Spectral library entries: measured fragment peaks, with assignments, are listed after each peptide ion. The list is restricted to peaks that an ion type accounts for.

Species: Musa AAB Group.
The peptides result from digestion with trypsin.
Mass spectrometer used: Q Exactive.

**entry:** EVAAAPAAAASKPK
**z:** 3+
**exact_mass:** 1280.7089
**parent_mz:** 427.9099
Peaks
420.750:100 y9++;201.123:68 a2+;102.055:47 a1+;282.149:28 b3-H2O+;147.113:27 y1+;
456.269:26 y10++;672.406:24 y7+;240.134:19 internal AAP;530.331:16 y5+;211.107:15 b2-H2O+;
743.440:14 y8+;840.486:13 y9+;214.118:11 internal AAA;311.171:11 internal AAAP;382.209:11 internal PAAAA;
229.118:10 b2+;459.290:10 y4+
Match confidence: confident, 99%

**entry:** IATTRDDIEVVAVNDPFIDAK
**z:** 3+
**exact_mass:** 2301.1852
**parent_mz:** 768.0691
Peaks
1015.500:100 b9+;690.382:82 y6+;1114.574:81 b10+;919.452:68 y8+;1089.554:54 y10+;
1018.522:51 y9+;557.787:33 b10++;333.177:31 y3+;902.419:25 y8-NH3+;805.407:25 y7+;
757.392:24 y14-NH3++ 13C;508.257:23 b9++;756.892:23 y14-NH3++;773.384:21 b7+;1284.671:20 b12+;
1213.638:19 b11+;1001.486:19 y9-NH3+;886.461:17 b8+;536.275:9 y10-H2O++
Match confidence: confident, 99%

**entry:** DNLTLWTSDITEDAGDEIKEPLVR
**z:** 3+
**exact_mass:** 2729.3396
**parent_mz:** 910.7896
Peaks
230.077:100 b2+;994.492:91 y18++;1087.533:90 y19++;426.198:78 b4-H2O+;484.318:68 y4+;
343.165:43 b3+;444.209:42 b4+;539.283:39 b5-H2O+;1144.080:38 y20++;943.966:33 y17++;
1155.637:28 y10+;1571.778:24 y14+;1226.678:24 y11+;613.365:23 y5+;1194.605:23 y21++;
401.221:23 internal TLW;1341.696:22 y12+;786.394:21 y14++;1078.538:19 y19-H2O++;741.459:18 y6+;
985.472:15 y18-H2O++;842.943:14 y15++;900.454:14 y16++;1470.741:13 y13+;557.293:13 b5+;
726.356:12 b6-NH3+;983.584:12 y8+;211.144:12 internal PL;215.138:12 internal LT
Match confidence: confident, 99%